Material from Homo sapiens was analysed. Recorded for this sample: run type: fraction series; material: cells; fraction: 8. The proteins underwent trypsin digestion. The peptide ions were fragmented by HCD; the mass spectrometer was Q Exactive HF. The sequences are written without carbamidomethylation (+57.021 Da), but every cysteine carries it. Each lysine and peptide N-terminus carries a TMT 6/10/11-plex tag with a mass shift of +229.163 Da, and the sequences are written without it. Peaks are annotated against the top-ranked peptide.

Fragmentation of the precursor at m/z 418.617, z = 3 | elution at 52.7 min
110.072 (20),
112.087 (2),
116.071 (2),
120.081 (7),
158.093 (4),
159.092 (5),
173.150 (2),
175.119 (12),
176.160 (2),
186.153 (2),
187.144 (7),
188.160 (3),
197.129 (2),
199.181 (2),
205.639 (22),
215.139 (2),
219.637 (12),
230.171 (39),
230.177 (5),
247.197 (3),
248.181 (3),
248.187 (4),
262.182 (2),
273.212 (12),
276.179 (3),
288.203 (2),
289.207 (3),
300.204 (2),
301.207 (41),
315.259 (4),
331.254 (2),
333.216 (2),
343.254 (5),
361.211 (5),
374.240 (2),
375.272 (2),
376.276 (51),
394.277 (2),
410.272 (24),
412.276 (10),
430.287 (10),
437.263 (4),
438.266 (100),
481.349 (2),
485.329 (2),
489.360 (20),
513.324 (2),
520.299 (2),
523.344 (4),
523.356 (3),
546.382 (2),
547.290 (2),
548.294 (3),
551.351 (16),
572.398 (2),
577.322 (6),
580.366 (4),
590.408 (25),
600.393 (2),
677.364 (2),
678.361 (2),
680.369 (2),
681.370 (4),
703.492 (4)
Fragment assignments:
376.276,y1
489.360,y2
590.408,y3
703.492,y4
301.207,b1
438.266,b2
219.637,b2++
551.351,b3
276.179,b3++
572.398,y3-H2O
374.240,b5-H2O++
273.212,a1
410.272,a2
523.356,a3
187.144,int(LT-CO)
197.129,int(LT-H2O)
215.139,int(LT)
110.072,Imm-H
230.171,whole tag
Sequences that fit:
* AHLLTIK (99%)
Modified residues: only the fixed ones
Cleavages seen: 6 of 6
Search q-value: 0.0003
From protein: Protein FAM83B (FAM83B, Q5T0W9)
Taxon: Homo sapiens
Precursor neutral mass: 1252.829 Da
Order not fixed by the main ion series: none